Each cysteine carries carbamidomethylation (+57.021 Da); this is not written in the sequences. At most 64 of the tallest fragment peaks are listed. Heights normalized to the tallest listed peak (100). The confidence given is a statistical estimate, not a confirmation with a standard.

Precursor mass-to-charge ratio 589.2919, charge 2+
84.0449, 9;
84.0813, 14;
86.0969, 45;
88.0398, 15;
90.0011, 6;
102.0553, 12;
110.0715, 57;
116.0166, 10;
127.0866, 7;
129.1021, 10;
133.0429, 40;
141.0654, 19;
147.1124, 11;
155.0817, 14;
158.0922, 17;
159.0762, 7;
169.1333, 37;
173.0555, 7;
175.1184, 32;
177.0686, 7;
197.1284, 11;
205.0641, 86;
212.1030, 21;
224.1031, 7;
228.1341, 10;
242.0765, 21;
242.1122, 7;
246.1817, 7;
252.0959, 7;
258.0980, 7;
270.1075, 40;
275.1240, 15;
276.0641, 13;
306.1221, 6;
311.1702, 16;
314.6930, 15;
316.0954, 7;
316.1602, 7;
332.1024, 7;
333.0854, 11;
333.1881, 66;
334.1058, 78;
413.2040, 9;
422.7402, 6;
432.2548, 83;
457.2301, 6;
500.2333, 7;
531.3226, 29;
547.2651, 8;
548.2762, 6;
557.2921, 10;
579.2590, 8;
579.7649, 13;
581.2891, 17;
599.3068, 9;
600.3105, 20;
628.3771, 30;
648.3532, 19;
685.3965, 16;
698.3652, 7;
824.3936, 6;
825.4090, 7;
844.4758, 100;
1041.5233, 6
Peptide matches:
1) M(ox)GEPVSESVVK (0.98)
Precursor error: -0.3 ppm; Matched intensity: 36%; Bonds covered: 5 of 10; Protein match: Zinc finger transcription factor Trps1 (TRPS1, Q9UHF7); Taxon: Homo sapiens; Neutral mass: 1176.569 Da
Identified fragments:
147.1124: y1
246.1817: y2
648.3532: y6
844.4758: y8
422.7402: y8(2+)
205.0641: b2
334.1058: b3
129.1021: y1-H2O
141.0654: b2-CH4SO
270.1075: b3-CH4SO
316.0954: b3-H2O
177.0686: a2
557.2921: prec-CH4SO(2+)
413.2040: internal EPVS
500.2333: internal PVSES
84.0449: imm E-H2O
84.0813: imm K-NH3
102.0553: imm E

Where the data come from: Sample species: Homo sapiens. Recorded for this sample: material: cell line lysate, R-catcher-enriched proteins; treatment: R-catcher pull-down (N-terminal arginylation binder); extract: whole-protein tryptic digest, high-pH RPLC fractionated; fraction: high-pH fraction 12. Protease used: trypsin. Instrument used: Q Exactive. Fragmentation used: HCD.